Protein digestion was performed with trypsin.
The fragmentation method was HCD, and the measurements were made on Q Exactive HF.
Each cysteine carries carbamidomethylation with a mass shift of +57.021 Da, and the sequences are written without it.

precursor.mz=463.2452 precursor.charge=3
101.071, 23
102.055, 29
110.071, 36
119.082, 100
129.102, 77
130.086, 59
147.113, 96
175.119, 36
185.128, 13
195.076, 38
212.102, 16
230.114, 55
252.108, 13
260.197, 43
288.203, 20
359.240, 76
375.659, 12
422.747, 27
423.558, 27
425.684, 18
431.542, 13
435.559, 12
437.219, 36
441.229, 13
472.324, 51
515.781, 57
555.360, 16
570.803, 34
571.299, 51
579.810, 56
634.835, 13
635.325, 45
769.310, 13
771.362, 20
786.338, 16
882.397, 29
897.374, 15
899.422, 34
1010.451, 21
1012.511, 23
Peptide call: TQQGEERDAIIK (fairly high)
Elemental formula: C57H98N18O22
Theoretical neutral mass: 1386.7103 Da
Error: +2.5 ppm
Cleavages seen: 5 of 11
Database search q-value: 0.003
Neutral mass: 1386.714 Da
Order not shown by the fragments: T1-Q2, G4-E5, E6-I10
Labelled peaks:
y1 147.113
y1-H2O 129.102
y1-NH3 130.086
y9^2 515.781
y10^2 579.810
b2 230.114
y10-NH3^2 571.299
y11-NH3^2 635.325
y2 260.197
y10-H2O^2 570.803
imm(E) 102.055
y7^2 422.747
imm(Q) 101.071
b2-H2O 212.102
y11-H2O^2 634.835